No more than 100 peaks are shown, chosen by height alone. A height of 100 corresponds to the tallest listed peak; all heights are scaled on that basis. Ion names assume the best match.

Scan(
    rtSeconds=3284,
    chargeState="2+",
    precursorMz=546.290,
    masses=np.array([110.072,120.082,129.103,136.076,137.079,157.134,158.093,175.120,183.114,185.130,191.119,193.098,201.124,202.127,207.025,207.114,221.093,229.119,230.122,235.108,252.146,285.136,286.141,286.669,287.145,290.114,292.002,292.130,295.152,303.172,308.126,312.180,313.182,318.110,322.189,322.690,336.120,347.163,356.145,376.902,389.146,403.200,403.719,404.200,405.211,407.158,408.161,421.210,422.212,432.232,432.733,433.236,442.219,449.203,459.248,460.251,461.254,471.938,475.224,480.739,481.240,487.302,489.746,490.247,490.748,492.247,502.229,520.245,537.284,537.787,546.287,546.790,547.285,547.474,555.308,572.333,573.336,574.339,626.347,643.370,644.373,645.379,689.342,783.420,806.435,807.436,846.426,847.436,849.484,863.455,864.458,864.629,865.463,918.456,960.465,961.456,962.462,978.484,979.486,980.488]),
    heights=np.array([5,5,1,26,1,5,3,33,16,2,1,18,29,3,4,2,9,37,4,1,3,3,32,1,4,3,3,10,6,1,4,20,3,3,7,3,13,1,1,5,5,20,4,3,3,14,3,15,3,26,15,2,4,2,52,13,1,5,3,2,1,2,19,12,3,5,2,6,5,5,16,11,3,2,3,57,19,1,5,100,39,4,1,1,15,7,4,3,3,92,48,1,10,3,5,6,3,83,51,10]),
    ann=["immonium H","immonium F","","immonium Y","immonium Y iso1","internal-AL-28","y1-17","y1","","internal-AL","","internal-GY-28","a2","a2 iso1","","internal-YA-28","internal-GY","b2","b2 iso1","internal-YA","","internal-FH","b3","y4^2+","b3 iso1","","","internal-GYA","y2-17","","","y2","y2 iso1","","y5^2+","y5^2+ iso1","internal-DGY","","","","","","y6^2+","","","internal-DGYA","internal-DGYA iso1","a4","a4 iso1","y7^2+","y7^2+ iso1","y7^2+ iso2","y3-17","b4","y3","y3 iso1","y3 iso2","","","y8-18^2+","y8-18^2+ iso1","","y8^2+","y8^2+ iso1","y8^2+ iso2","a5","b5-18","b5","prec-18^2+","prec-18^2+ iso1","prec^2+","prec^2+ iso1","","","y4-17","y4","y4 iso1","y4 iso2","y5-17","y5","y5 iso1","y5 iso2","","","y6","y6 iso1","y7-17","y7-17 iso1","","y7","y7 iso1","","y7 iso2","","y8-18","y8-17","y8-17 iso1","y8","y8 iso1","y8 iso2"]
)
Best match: IDGYALFHR
Est. probability: 99%
Molecular formula: C51H74N14O13
Calculated mass: 1090.5560 Da
Bonds covered: 8 of 8
Organism: Homo sapiens

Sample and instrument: Sample: Homo sapiens. The experiment used HCD for fragmentation.